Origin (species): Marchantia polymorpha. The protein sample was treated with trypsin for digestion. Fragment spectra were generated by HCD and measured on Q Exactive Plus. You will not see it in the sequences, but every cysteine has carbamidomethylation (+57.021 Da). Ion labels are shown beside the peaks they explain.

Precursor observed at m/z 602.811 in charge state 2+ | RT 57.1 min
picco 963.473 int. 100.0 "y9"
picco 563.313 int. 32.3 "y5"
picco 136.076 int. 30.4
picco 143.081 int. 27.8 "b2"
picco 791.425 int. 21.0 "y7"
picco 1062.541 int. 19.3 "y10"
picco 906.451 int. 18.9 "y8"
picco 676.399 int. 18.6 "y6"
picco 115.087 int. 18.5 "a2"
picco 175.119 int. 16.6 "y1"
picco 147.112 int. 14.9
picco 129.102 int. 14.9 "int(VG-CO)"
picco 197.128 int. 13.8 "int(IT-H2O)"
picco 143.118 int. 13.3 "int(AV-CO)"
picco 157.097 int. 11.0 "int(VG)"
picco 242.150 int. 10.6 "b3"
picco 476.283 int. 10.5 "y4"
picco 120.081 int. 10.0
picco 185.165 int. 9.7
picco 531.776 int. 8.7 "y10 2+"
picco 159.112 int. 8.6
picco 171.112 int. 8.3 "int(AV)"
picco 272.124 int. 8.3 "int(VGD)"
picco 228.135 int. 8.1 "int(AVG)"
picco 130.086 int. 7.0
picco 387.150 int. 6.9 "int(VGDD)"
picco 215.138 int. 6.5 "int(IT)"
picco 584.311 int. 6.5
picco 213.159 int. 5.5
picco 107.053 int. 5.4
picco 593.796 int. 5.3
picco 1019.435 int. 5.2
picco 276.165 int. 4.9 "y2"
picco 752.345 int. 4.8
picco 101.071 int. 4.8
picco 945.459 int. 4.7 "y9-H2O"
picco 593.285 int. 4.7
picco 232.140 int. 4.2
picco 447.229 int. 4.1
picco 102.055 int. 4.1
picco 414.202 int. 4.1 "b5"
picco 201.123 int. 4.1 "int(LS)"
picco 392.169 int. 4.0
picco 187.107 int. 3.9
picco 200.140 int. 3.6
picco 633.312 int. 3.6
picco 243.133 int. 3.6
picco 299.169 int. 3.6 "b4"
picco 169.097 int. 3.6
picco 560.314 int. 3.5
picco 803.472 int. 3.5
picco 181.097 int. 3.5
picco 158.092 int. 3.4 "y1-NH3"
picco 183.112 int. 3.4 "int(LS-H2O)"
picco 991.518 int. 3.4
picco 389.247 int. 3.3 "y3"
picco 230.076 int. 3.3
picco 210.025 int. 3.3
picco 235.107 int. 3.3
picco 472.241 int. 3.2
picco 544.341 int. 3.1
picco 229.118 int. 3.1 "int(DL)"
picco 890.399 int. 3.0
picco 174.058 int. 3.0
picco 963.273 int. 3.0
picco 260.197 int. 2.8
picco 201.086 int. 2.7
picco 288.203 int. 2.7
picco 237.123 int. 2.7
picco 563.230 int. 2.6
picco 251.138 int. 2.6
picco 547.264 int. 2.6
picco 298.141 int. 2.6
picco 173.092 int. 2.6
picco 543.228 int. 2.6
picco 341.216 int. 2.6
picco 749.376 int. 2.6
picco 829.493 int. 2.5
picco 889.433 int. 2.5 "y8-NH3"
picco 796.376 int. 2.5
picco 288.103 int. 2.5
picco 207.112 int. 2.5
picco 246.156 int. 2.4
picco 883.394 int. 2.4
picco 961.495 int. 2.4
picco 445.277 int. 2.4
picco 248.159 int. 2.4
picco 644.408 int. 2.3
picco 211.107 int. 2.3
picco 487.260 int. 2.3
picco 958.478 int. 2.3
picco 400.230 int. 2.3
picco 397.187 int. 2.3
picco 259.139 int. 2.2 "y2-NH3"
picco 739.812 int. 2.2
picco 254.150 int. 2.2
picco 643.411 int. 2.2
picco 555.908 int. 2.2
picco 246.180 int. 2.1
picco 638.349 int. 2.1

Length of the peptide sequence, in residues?
Its length is 12 residues.

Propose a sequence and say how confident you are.
- AAVGDDLSSITR (99%)

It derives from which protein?
Mediator complex subunit 15 KIX domain-containing protein (AXG93_3556s1100, A0A176WHP2), residues 1154 to 1165.